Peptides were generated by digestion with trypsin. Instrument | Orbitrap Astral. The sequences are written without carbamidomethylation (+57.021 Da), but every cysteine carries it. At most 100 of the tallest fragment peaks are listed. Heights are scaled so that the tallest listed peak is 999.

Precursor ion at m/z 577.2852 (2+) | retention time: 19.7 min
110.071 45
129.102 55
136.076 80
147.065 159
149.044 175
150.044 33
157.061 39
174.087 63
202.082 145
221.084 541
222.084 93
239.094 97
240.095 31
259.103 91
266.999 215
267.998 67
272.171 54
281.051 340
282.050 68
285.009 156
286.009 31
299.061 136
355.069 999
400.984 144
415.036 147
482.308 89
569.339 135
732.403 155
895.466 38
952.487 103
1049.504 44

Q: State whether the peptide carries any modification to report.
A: No, none to report.

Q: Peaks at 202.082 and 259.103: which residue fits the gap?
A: Here the gap is 57.021, a match for glycine (G) with its residue mass of 57.021.

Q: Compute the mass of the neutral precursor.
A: 1152.556 Da; that is (m/z − 1.00728) times 2.

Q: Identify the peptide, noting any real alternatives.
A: NSGYYSPIPR (firm)

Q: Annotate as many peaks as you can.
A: imm Y (136.076), a2 (174.087), b2 (202.082), b3 (259.103), y2 (272.171), y4 (482.308), y5 (569.339), y6 (732.403), y7 (895.466), y8 (952.487)

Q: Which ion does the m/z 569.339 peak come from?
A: m/z 569.339 is labelled y5, which refers to the last 5 residues (SPIPR), charge 1+.

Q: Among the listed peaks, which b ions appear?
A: b2 and b3.